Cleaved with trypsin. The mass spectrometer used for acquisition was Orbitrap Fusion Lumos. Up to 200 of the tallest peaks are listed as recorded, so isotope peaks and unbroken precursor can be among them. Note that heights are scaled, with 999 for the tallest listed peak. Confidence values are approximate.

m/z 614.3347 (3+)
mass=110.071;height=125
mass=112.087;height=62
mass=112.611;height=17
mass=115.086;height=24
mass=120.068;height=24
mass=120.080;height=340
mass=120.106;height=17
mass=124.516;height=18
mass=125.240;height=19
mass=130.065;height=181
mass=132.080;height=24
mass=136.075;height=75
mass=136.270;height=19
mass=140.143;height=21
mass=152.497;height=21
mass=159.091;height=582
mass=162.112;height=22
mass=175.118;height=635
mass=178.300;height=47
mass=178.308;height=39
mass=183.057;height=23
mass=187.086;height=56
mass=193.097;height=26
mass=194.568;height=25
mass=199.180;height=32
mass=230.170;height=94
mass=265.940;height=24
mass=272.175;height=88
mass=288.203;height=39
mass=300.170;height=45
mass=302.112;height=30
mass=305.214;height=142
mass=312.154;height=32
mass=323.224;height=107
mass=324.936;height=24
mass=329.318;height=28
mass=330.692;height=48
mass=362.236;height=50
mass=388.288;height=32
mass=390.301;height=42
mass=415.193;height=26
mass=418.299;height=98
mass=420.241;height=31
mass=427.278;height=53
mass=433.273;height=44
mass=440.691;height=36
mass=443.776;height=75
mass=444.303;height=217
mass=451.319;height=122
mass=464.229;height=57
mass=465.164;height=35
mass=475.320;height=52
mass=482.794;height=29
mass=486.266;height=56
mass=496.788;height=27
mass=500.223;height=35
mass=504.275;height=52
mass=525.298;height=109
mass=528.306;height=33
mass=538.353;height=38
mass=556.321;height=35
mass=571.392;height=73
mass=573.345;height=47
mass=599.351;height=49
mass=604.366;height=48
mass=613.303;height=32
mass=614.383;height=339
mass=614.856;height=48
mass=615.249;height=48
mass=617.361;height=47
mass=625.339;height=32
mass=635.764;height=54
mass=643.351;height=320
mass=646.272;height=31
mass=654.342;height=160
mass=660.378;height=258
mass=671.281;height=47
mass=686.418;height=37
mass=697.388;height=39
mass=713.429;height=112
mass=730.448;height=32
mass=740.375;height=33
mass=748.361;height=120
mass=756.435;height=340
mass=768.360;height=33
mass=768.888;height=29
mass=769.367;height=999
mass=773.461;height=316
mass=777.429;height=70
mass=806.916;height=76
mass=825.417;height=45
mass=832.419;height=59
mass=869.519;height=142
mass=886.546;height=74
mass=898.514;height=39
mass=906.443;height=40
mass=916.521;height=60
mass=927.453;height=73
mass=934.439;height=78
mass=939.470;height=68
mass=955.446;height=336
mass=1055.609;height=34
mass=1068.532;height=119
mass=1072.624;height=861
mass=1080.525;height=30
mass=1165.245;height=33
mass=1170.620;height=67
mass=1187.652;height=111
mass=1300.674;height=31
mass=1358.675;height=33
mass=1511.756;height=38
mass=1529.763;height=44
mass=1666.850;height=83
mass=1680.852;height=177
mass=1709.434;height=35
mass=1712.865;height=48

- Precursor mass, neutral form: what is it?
  Applying (m/z − 1.00728) × 3 yields 1839.982 Da.

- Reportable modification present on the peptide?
  Yes. The peptide carries the following: a TMTpro tag on the N-terminus.

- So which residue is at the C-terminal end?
  Arginine, symbol R.

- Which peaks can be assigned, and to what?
  y1 +R at 175.118, y3 +IR at 444.303, y4 +E at 573.345, y5 +S at 660.378, y5^2+ at 330.692, y6 +L at 773.461, y7 +L at 886.546, y7^2+ at 443.776, y8 +W at 1072.624, y9 +D at 1187.652, y11^2+ +YE at 740.375, b1 +[TMTpro]-G at 362.236, b2 +Y at 525.298, b3 +E at 654.342, b4 +D at 769.367, b5 +W at 955.446, b6 +L at 1068.532, y3-NH3 at 427.278, y4-NH3 at 556.321, y5-NH3 at 643.351, y6-NH3 at 756.435, y7-NH3 at 869.519, y8-NH3^2+ at 528.306, y9-NH3 at 1170.620, a5 at 927.453, int WL-CO at 272.175, int WL at 300.170, int DW at 302.112, int SEIR at 486.266, imm(R-NH3) at 112.087, imm(Y) at 136.075, imm(W) at 159.091, whole tag at 305.214

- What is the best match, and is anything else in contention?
  [TMTpro]-GYEDWLLSEIRR 99%

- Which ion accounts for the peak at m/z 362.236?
  That peak, m/z 362.236, is b1: the first residue (G), charge 1+.

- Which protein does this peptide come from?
  Alpha-actinin-3 (Actn3, O88990), residues 390 to 401.

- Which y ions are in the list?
  y1, y3, y4, y5, y6, y7, y8, y9 and y11.